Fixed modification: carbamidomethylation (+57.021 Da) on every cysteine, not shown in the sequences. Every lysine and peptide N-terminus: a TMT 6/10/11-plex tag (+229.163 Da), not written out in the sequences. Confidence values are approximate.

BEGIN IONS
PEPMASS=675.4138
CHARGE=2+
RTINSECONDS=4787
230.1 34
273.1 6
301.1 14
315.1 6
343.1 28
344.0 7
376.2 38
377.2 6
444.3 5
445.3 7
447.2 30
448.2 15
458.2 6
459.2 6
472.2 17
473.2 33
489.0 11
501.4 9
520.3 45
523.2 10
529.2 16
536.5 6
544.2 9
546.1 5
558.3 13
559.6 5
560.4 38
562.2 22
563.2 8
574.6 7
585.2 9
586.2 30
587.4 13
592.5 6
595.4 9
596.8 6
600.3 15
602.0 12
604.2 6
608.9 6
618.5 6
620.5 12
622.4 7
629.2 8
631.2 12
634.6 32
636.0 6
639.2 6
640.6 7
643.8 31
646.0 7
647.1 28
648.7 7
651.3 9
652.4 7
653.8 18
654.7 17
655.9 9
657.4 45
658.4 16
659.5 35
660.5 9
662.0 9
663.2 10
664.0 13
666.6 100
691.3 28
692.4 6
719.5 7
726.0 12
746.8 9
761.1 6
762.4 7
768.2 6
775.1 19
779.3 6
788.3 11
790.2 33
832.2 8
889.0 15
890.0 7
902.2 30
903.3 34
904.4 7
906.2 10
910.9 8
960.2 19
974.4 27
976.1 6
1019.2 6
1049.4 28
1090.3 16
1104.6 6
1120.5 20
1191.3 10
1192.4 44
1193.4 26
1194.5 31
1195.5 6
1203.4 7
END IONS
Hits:
1. AFNEVLAK, almost certain
Bonds covered: 7 of 7; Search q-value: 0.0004; Protein: Annexin A13 (Anxa13, Q99JG3); Species: Mus musculus; Measured neutral mass: 1348.813 Da; Order taken from the database: none
Labelled peaks: a1 at 273.1 | b1 at 301.1 | y1 at 376.2 | y1 isotope at 377.2 | y2 at 447.2 | b3-H2O at 544.2 | y3 at 560.4 | b3 at 562.2 | b3 isotope at 563.2 | y4 at 659.5 | y4 isotope at 660.5 | parent-H2O 2+ at 666.6 | b4 at 691.3 | b4 isotope at 692.4 | a5 at 762.4 | y5 at 788.3 | b5 at 790.2 | y6 at 902.2 | b6 at 903.3 | b6 isotope at 904.4 | b7 at 974.4 | y7 at 1049.4

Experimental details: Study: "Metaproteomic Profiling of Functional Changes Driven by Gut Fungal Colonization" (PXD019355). organism=Mus musculus. Sample conditions: material: jejunal tissue. The sample was digested using trypsin. Run on Orbitrap Fusion Lumos, fragmented with CID. Fragments were measured at unit resolution, so match them within 0.5 m/z.